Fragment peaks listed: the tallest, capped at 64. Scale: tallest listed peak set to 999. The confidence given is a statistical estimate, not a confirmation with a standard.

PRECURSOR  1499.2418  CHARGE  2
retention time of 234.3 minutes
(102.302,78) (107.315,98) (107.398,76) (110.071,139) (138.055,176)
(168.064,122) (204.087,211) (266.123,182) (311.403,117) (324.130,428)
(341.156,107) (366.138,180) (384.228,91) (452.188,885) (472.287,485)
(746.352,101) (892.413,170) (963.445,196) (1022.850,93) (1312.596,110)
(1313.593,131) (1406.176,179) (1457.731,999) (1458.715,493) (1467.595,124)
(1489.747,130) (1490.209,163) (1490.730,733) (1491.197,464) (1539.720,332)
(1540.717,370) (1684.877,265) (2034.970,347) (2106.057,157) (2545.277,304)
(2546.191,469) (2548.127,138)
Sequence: ADHQPLTEASYVNLPTIALC(+57.02)NTDSPLR isolated at M+1
Estimated confidence: good
Alternatives: n/a
Calculated monoisotopic mass: 2995.4709 Da
Explained intensity: 55%
Measured neutral mass: 2996.469 Da (M+1 peak)
Residues whose order the peaks leave open: A1-H3, P5-E8, S10-V12, N13-L14, P15-D23, S24-R27
Identified fragments: 110.071 Imm-H, 266.123 internal-HQ, 324.130 b3, 452.188 b4, 472.287 y4, 746.352 b7-NH3, 892.413 b8, 963.445 b9, 1312.596 b12, 1313.593 b12 iso1, 1457.731 y13, 1489.747 p-H2O^2, 1490.209 p-NH3^2, 1539.720 b14, 1540.717 b14 iso1, 1684.877 y15, 2545.277 y23

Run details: The biological source of the sample is Homo sapiens. Recorded for this sample: fraction: 01. enzyme=trypsin. The experiment used HCD for fragmentation.